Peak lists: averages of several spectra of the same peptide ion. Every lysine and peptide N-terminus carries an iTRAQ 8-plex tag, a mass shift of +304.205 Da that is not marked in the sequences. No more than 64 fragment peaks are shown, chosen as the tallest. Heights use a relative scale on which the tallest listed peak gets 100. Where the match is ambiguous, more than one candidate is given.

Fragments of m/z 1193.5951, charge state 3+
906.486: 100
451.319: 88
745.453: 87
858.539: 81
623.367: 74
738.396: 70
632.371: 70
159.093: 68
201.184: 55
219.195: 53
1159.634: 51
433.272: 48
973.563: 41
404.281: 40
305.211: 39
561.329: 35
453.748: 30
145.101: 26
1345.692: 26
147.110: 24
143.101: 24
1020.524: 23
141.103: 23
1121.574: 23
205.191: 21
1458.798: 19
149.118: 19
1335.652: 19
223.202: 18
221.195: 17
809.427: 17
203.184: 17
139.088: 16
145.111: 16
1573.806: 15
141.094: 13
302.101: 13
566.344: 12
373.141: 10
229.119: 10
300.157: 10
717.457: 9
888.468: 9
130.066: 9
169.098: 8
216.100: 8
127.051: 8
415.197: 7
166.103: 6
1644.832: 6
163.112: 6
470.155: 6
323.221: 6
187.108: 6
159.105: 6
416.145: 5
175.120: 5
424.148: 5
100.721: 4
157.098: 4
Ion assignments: y1 +K at 451.32 | y2 +D at 566.34 | y3 +G at 623.37 | y4 +N[+0.9840] at 738.40 | y5 +A at 809.43 | y6 +P at 906.49 | y6^2+ at 453.75 | y7 +N at 1020.52 | y8 +T at 1121.57 | y10 +DV at 1335.65 | b1 +Q at 433.27 | b2 +Q at 561.33 | b3 +A at 632.37 | b4 +L at 745.45 | b5 +I at 858.54 | b6 +N[+0.9840] at 973.56 | b8 +GE at 1159.63 | b9 +W at 1345.69 | b10 +L at 1458.80 | b11 +D at 1573.81 | b12 +A at 1644.83 | y6-H2O at 888.47 | a4 at 717.46 | int PA-CO at 141.10 | int PA at 169.10 | int TN at 216.10 | int IN[+0.9840] at 229.12 | int LDA at 300.16 | int N[+0.9840]GE at 302.10 | int N[+0.9840]GEA at 373.14 | int WLD at 415.20 | int DANN[+0.9840] at 416.15 | imm(W) at 159.09 | intact tag at 305.21
Candidate: QQALIN[+0.9840]GEWLDANN[+0.9840]GEAIDVTNPAN[+0.9840]GDK (confidence 85%); or QQALIN[+0.9840]GEWLDAN[+0.9840]NGEAIDVTNPAN[+0.9840]GDK (confidence 15%)
Theoretical neutral mass: 3577.7634 Da
Explained intensity: 73%
Bonds covered: 20 of 27
Taxon: Escherichia coli
Stretches of unproven order: G7-E8, N13-I18, D19-V20

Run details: Species: Escherichia coli. MS/MS fragmentation: HCD.